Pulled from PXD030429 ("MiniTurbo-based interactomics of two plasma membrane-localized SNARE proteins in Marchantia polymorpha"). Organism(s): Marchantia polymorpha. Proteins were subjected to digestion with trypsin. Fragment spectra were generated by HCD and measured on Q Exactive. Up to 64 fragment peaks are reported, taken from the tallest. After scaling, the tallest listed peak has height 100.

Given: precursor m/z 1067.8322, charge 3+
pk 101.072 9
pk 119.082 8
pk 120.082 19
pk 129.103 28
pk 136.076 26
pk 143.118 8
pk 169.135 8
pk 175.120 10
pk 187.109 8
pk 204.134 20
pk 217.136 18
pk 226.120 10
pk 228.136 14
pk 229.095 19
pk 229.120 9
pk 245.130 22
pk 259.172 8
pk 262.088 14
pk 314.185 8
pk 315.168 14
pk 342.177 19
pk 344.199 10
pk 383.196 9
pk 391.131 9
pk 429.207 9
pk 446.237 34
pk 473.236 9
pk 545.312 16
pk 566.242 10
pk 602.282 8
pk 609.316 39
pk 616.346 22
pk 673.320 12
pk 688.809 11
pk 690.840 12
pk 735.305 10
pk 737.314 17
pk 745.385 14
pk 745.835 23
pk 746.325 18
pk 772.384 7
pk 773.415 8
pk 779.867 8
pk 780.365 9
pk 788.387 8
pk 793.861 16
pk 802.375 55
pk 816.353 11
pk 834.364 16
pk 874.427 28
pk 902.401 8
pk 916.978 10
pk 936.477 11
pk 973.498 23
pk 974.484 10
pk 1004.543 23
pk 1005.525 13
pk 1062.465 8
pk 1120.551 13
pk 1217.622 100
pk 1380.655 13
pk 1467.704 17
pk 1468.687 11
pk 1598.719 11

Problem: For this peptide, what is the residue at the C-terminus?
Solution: Lysine [K].

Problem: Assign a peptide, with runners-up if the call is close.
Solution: TC(+57.02)EKESVNNSLNNLMSYPFVEEAVNQGK [almost certain]

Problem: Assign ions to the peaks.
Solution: imm(Q) at 101.07, imm(F) at 120.08, y1-H2O at 129.10, imm(Y) at 136.08, y2-NH3 at 187.11, y2 at 204.13, int LM-CO at 217.14, int LN at 228.14, int NN at 229.10, int VE at 229.12, int LM at 245.13, b2 at 262.09, y3-H2O at 314.19, y3-NH3 at 315.17, int LNN at 342.18, int PFV at 344.20, b3 at 391.13, y4-NH3 at 429.21, y4 at 446.24, y5 at 545.31, b10-H2O++ at 566.24, int PFVEE at 602.28, y11++ at 609.32, y6 at 616.35, int PFVEEA at 673.32, b12++ at 688.81, y12++ at 690.84, b6 at 735.31, b13-NH3++ at 737.31, y7 at 745.39, b13++ at 745.84, b14-NH3++ at 793.86, b14++ at 802.38, b7-H2O at 816.35, b7 at 834.36, y8 at 874.43, b16-H2O++ at 902.40, y9 at 973.50, b9 at 1062.47, y10 at 1120.55, y11 at 1217.62, y12 at 1380.66, y13 at 1467.70